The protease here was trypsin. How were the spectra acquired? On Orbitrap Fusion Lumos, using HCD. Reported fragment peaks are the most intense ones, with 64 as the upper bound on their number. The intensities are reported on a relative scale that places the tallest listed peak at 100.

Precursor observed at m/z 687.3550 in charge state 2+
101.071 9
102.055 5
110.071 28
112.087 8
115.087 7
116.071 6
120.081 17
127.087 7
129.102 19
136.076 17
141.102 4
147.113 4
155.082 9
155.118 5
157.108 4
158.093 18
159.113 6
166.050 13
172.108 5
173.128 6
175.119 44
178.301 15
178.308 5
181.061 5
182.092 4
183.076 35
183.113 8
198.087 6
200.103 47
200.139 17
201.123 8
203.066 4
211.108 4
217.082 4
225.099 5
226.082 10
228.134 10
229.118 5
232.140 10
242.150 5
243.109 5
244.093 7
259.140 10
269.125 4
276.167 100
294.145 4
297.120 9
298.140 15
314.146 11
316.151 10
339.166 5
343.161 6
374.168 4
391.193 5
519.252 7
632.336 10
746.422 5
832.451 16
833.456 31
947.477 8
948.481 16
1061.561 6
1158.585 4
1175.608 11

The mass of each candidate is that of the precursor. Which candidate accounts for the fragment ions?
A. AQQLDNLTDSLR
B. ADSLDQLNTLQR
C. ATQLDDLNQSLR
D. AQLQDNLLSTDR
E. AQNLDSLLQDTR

It is E, AQNLDSLLQDTR.

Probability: 99%
Matched peaks:
101.071  Imm-Q
112.087  Imm-R-NH3
157.108  y1-H2O+
158.093  y1-NH3+
172.108  a2+
173.128  int. SL-CO
175.119  y1+
182.092  b2-H2O+
183.076  b2-NH3+
183.113  int. SL-H2O
200.103  b2+
200.139  int. NL-CO
201.123  int. SL
203.066  int. DS
217.082  int. DT
228.134  int. NL
229.118  int. LD
242.150  int. LQ
243.109  int. QN
244.093  int. QD
259.140  y2-NH3+
276.167  y2+
297.120  b3-NH3+
298.140  int. LDS-H2O
314.146  b3+
316.151  int. LDS
343.161  int. NLD
374.168  y3-NH3+
391.193  y3+
519.252  y4+
632.336  y5+
832.451  y7+
947.477  y8+